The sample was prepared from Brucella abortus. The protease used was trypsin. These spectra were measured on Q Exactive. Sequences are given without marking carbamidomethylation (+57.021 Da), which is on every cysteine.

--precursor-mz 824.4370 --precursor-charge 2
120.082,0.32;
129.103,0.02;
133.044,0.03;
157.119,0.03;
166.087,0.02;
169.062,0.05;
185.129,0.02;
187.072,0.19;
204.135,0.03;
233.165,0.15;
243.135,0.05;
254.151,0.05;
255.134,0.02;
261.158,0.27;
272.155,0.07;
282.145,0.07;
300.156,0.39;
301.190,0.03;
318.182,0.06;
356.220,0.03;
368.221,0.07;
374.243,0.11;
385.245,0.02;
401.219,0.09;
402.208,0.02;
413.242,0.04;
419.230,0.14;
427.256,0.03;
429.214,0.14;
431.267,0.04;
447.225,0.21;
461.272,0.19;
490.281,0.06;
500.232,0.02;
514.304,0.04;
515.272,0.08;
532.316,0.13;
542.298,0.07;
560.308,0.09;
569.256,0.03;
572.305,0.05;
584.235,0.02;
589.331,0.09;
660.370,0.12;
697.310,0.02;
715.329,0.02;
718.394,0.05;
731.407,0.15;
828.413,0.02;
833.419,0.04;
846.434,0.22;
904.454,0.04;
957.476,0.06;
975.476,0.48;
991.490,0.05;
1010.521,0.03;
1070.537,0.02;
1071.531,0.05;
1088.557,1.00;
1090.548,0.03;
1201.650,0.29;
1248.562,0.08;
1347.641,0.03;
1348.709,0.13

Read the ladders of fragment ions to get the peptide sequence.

Precursor: m/z 824.4370; charge: 2+; neutral mass: 1646.859 Da.

y series from the C-terminal end, starting value H2O + H+ (19.018):
y2 204.135: +185.117 = a gap consistent with G + K
y3 261.158: +57.023 = G
y4 374.243: +113.085 = L/I
y5 461.272: +87.029 = S
y6 589.331: +128.059 = Q
y7 660.370: +71.039 = A
y8 731.407: +71.037 = A
y9 846.434: +115.027 = D
y10 975.476: +129.042 = E
y11 1088.557: +113.081 = L/I
y12 1201.650: +113.093 = L/I
y13 1348.709: +147.059 = F
Going from the last y ion to the whole peptide (MH+): 299.16 = a gap consistent with L/I + W

b series | from N-terminus | start H+ (1.007):
b? 187.072: +186.065 = a gap consistent with W, or A + D, or E + G
b? 300.156: +113.084 = L/I
b? 447.225: +147.069 = F
b? 560.308: +113.083 = L/I

The steps fix [gap 186.065]LFLLEDAAQSLG[gap 185.117], where a mass stands for residues that they leave open. Each L may be isoleucine.

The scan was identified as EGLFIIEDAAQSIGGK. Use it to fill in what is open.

EG weighs 186.064, for the gap of 186.065.
GK weighs 185.116, for the gap of 185.117.
Total: 1646.852 Da calculated, 1646.859 Da from the precursor.

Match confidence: almost certain, 99%
Peaks accounted for:
| m/z | ion |
|---|---|
| 1088.557 | y11 |
| 975.476 | y10 |
| 300.156 | b3 |
| 120.082 | immonium F |
| 1201.650 | y12 |
| 261.158 | y3 |
| 846.434 | y9 |
| 447.225 | b4 |
| 187.072 | b2 |
| 461.272 | y5 |
| 731.407 | y8 |
| 419.230 | a4 |
| 429.214 | b4-H2O |
| 1348.709 | y13 |
| 532.316 | a5 |
| 660.370 | y7 |
| 374.243 | y4 |
| 589.331 | y6 |
| 560.308 | b5 |
| 282.145 | b3-H2O |
| 542.298 | b5-H2O |
| 318.182 | int GLF |
| 1071.531 | y11-NH3 |
| 243.135 | int IE |
| 169.062 | b2-H2O |
| 572.305 | y6-NH3 |
| 431.267 | int GLFI |
| 204.135 | y2 |
| 356.220 | int IIE |
| 129.103 | y1-H2O |